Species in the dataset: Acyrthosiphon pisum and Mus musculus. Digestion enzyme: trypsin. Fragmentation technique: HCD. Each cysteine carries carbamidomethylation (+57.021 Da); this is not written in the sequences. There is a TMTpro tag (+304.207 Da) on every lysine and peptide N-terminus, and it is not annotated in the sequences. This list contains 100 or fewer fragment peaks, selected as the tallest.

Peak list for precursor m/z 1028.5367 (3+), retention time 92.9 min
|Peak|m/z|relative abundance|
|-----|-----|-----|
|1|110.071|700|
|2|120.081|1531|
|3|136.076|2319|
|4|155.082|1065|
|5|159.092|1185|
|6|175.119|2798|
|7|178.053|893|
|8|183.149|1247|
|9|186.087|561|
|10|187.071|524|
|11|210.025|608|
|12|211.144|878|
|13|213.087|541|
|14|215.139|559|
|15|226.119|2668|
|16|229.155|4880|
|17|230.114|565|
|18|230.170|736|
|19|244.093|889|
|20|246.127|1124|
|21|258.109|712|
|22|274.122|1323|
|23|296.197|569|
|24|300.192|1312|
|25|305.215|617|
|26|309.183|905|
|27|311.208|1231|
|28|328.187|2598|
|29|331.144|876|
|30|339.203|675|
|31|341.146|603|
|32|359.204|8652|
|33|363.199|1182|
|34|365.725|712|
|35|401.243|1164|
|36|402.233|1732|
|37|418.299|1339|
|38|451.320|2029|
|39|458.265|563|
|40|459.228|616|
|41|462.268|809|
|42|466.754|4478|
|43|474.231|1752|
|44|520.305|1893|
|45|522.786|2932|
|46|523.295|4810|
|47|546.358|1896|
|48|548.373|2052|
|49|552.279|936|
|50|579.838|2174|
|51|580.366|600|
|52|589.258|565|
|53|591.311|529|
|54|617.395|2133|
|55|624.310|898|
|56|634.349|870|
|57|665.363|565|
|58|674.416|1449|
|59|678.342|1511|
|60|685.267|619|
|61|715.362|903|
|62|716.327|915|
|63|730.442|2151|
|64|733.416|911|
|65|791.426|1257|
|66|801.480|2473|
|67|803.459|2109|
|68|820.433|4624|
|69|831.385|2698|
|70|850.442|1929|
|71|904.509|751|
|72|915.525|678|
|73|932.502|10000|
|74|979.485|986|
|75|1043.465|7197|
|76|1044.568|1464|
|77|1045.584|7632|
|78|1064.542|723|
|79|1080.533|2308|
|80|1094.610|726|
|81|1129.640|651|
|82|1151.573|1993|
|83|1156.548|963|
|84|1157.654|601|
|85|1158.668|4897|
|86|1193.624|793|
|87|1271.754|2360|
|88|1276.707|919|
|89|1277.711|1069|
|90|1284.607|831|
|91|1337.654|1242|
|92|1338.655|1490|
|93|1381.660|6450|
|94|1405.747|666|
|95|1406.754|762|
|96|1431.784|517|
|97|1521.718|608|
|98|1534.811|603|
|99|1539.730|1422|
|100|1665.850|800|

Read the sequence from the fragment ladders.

The precursor is at m/z 1028.5367, its charge is 3+, and its neutral mass is 3082.588 Da.

y ions read from the C-terminal end; the starting point is water plus a proton (19.018):
y1 175.119: +156.101 = R
y3 359.204: +184.085 = maybe P + S; order not shown
y4 474.231: +115.027 = D
y5 589.258: +115.027 = D
y7 831.385: +242.127 = maybe E + L/I; order not shown
y9 1043.465: +212.080 = maybe D + P; order not shown
y10 1156.548: +113.083 = L/I
y? 1284.607: +128.059 = maybe Q, or A + G; order not shown
y? 1381.660: +97.053 = P
y? 1539.730: +158.070 = maybe A + S, or G + T; order not shown
Last y ion to MH+: 1543.87 = residues not identified by this step

The b-ion series, read from the N-terminus, with a start of 1.007 (one proton):
b1 418.299: +417.292 = L/I with the terminal +304.21
b2 546.358: +128.059 = Q
b3 617.395: +71.037 = A
b4 674.416: +57.021 = G
b5 803.459: +129.043 = E
b6 932.502: +129.043 = E
b7 1045.584: +113.082 = L/I
b8 1158.668: +113.084 = L/I
b9 1271.754: +113.086 = L/I
b10 1431.784: +160.030 = C(+57.02)

Joining the ladders at b 1431.784 and y 1539.730: 113.09 = L/I

Sequence with mass gaps: LQAGEELLLCL{158.070}P{128.059}L{212.080}{242.127}DD{184.085}R. Any L could be I.

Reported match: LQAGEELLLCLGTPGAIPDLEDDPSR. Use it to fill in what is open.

GT weighs 158.069, for the gap of 158.070.
GA weighs 128.059, for the gap of 128.059.
PD weighs 212.080, for the gap of 212.080.
LE weighs 242.127, for the gap of 242.127.
PS weighs 184.085, for the gap of 184.085.
Whole peptide: calculated 3082.582 Da, measured 3082.588.

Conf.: near certain, 99%
Ion assignments: 175.119 y1, 226.119 internal-PGA, 258.109 internal-AGE, 305.215 cleaved tag, 331.144 internal-CLG, 339.203 internal-PGAI, 359.204 y3, 418.299 b1, 474.231 y4, 546.358 b2, 589.258 y5, 617.395 b3, 674.416 b4, 685.267 internal-PDLEDD, 803.459 b5, 831.385 y7, 904.509 a6, 932.502 b6, 1043.465 y9, 1045.584 b7, 1156.548 y10, 1158.668 b8, 1271.754 b9, 1284.607 y12, 1381.660 y13, 1431.784 b10, 1521.718 y15-18, 1539.730 y15